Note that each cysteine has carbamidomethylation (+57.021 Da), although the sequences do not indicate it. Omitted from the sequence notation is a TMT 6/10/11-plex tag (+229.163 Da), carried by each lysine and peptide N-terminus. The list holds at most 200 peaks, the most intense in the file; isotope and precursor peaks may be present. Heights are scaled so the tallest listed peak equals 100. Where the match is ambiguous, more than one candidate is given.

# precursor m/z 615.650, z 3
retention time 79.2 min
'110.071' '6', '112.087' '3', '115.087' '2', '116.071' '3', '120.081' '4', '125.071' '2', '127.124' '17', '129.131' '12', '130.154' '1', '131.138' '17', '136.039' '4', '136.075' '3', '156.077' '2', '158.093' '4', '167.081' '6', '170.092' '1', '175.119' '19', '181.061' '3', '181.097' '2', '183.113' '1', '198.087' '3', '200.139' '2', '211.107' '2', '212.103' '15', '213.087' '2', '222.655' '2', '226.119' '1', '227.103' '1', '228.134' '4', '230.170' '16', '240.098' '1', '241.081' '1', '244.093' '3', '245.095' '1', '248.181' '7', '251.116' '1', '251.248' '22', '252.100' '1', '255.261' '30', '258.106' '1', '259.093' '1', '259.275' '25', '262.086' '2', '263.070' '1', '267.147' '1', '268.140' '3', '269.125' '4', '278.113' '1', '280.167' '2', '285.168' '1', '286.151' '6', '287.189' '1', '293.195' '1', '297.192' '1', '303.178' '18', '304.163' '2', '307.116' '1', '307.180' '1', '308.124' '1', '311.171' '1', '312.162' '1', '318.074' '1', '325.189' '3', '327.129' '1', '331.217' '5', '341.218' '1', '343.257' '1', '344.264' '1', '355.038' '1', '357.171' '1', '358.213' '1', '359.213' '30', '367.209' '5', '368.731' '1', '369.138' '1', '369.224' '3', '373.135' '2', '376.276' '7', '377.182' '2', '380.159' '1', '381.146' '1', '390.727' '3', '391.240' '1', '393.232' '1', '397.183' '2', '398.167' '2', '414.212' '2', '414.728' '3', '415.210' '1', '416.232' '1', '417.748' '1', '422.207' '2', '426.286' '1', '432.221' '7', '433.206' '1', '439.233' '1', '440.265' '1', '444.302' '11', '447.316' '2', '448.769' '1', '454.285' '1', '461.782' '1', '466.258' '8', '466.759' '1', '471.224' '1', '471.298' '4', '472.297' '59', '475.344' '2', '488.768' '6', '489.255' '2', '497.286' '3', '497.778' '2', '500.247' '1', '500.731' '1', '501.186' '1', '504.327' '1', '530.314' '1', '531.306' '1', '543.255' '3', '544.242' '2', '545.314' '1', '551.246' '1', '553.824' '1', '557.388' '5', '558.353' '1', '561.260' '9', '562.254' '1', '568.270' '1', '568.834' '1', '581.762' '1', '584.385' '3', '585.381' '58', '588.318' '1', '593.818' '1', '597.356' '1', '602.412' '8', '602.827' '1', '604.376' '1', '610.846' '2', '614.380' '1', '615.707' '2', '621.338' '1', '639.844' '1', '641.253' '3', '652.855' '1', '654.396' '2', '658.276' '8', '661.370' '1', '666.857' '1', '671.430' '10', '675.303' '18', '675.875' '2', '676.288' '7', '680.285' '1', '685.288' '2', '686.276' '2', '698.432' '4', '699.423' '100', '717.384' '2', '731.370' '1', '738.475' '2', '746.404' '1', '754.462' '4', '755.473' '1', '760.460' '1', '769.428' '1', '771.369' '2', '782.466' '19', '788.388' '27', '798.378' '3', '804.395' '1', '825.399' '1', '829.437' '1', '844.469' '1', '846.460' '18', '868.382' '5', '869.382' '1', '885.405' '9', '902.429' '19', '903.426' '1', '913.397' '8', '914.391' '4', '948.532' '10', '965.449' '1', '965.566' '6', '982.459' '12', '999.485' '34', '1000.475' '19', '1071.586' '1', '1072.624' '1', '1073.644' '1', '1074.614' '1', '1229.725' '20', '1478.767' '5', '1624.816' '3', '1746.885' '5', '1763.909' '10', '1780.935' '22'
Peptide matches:
#1 EILNM[Oxidation]PNLNEEQR - 99%
Theoretical neutral mass: 1843.9301 Da
Explained intensity: 57%
Bond coverage: 12 of 12
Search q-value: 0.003
Source protein: Immunoglobulin G-binding protein A (spa, P38507)
Species: Staphylococcus aureus
Precursor neutral mass: 1843.928 Da
Termini: one end was not made by the enzyme
Fragment ions:
175.119	y1
303.178	y2
432.221	y3
561.260	y4
675.303	y5
788.388	y6
902.429	y7
999.485	y8
500.247	y8++
359.213	b1
472.297	b2
585.381	b3
699.423	b4
846.460	b5
158.093	y1-NH3
285.168	y2-H2O
286.151	y2-NH3
414.212	y3-H2O
543.255	y4-H2O
658.276	y5-NH3
771.369	y6-NH3
885.405	y7-NH3
982.459	y8-NH3
454.285	b2-H2O
829.437	b5-NH3
1478.767	b11-CH4SO
331.217	a1
444.302	a2
557.388	a3
671.430	a4
200.139	int LN-CO
212.103	int PN
228.134	int LN
240.098	int EQ-H2O
241.081	int EE-H2O
244.093	int NE
245.095	int M[Oxidation]P
258.106	int EQ
259.093	int EE
262.086	int NM[Oxidation]
325.189	int PNL
341.218	int ILN
373.135	int NEE
568.270	int PNLNE
112.087	Imm-R-NH3
230.170	cleaved tag
127.124	reporter
129.131	reporter
131.138	reporter
903.426	y7 iso1

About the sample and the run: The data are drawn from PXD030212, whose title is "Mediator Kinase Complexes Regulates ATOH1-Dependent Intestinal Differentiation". This one is from Mus musculus. The study asks how the Mediator kinases CDK8 and CDK19 control intestinal secretory cell differentiation. Mouse small intestinal organoids lacking both kinases were compared with wild-type organoids by phospho-proteomics, and Mediator and SWI/SNF interactors were identified by immunoprecipitation (MED1, MED12, ARID1A, IgG controls). The one deposited run is a TMT-multiplexed mix of conditions. Experimental condition: material: small intestinal organoids. Digest: trypsin. Acquisition instrument: Orbitrap Exploris 480.